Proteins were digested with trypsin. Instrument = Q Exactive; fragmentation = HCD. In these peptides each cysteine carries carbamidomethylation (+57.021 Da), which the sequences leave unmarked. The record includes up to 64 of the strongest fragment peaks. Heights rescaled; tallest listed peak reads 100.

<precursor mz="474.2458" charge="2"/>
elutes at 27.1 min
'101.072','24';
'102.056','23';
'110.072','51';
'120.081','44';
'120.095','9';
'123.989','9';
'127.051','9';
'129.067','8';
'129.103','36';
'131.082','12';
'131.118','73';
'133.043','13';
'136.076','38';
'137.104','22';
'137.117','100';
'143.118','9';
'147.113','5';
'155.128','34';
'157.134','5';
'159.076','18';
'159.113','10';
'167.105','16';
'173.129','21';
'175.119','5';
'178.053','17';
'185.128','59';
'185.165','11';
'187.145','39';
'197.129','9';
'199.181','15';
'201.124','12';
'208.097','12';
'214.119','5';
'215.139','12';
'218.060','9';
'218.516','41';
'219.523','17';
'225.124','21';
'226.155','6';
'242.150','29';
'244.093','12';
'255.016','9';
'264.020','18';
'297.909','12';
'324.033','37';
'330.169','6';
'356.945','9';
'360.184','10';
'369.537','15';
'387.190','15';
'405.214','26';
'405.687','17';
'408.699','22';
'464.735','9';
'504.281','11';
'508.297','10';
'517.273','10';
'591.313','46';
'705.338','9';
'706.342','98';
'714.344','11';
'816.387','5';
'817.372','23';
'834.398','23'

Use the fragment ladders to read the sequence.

The neutral mass calculated from the precursor m/z 474.2458 and charge 2+ is 946.477 Da.

y series read C-terminus first; origin at water plus a proton (19.018):
y1 185.128: +166.110 = R(+10.01)
y3 405.214: +220.086 = a gap, perhaps G + Y
y4 504.281: +99.067 = V
y5 591.313: +87.032 = S
y6 706.342: +115.029 = D
y7 834.398: +128.056 = Q
From: last y ion; to: whole peptide (MH+); difference: 113.09 = L/I

The steps fix LQDSV<220.086>R[+10.0083], where a mass stands for residues that they leave open. Read L as L or I.

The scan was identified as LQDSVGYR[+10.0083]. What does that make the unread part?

220.086 Da is GY, whose residues add up to 220.085.
Peptide mass: 946.475 Da (calculated).

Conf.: 99%
Annotated peaks: 101.072 [imm. Q]; 136.076 [imm. Y]; 185.128 [y1]; 225.124 [b2-NH3]; 242.150 [b2]; 405.214 [y3]; 408.699 [y7-H2O 2+]; 504.281 [y4]; 591.313 [y5]; 706.342 [y6]; 816.387 [y7-H2O]; 817.372 [y7-NH3]; 834.398 [y7]